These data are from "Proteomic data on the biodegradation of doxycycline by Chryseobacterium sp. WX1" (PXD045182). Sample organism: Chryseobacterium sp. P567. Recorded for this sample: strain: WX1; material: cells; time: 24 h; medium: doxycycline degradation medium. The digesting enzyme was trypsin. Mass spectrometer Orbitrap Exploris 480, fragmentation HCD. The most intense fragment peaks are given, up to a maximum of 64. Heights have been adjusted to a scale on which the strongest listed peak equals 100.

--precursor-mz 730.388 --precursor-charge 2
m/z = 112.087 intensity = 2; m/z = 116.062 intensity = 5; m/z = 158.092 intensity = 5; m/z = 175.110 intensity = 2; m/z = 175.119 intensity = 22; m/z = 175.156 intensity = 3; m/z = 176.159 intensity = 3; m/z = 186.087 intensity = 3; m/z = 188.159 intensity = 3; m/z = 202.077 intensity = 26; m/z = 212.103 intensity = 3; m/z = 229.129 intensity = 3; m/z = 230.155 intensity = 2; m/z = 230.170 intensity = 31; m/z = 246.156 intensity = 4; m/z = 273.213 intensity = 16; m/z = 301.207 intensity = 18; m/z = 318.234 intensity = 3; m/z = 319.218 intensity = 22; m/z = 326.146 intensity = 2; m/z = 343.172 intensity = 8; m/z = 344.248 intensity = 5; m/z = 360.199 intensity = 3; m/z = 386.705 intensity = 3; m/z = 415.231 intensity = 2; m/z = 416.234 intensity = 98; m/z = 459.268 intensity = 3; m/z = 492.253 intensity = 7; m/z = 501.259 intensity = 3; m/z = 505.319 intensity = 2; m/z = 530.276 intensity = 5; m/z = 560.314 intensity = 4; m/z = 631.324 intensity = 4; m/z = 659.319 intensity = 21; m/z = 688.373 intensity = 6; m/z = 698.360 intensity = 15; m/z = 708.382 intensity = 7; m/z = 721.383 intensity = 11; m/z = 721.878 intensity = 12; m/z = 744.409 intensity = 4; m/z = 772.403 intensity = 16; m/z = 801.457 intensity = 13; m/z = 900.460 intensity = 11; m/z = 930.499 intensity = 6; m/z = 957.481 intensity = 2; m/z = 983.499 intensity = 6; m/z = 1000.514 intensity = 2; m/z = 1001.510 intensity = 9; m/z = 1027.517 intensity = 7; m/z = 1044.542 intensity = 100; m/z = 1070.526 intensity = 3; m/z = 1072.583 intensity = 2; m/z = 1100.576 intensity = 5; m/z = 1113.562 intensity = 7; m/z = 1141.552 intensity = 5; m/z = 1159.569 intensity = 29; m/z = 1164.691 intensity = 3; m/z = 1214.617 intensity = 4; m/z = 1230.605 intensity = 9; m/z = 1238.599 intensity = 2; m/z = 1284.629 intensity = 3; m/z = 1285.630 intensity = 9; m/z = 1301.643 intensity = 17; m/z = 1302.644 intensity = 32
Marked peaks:
* 175.12 = y1+ +R
* 246.16 = y2+ +A
* 360.20 = y3+ +N
* 459.27 = y4+ +V
* 560.31 = y5+ +T
* 688.37 = y6+ +Q
* 801.46 = y7+ +I
* 930.50 = y8+ +E
* 1044.54 = y9+ +N
* 1159.57 = y10+ +N[+0.9840]
* 301.21 = b1+ +[+229.1629]-A
* 416.23 = b2+ +N[+0.9840]
* 530.28 = b3+ +N
* 659.32 = b4+ +E
* 772.40 = b5+ +I
* 900.46 = b6+ +Q
* 1001.51 = b7+ +T
* 1100.58 = b8+ +V
* 1214.62 = b9+ +N
* 158.09 = y1-NH3+
* 229.13 = y2-NH3+
* 343.17 = y3-NH3+
* 1027.52 = y9-NH3+
* 1141.55 = y10-H2O+
* 983.50 = b7-H2O+
* 273.21 = a1+
* 631.32 = a4+
* 744.41 = a5+
* 1072.58 = a8+
* 721.38 = p-H2O++
* 721.88 = p-NH3++
* 186.09 = internal-NA
* 112.09 = imm R-NH3
* 230.17 = cleaved tag
First choice: [+229.1629]-AN[+0.9840]NEIQTVNAR
Confidence in the match: high
Molecular formula: C57[13C]4H103N18[15N]O22 | Theoretical neutral mass: 1458.7630 Da | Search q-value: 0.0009 | Precursor neutral mass: 1458.761 Da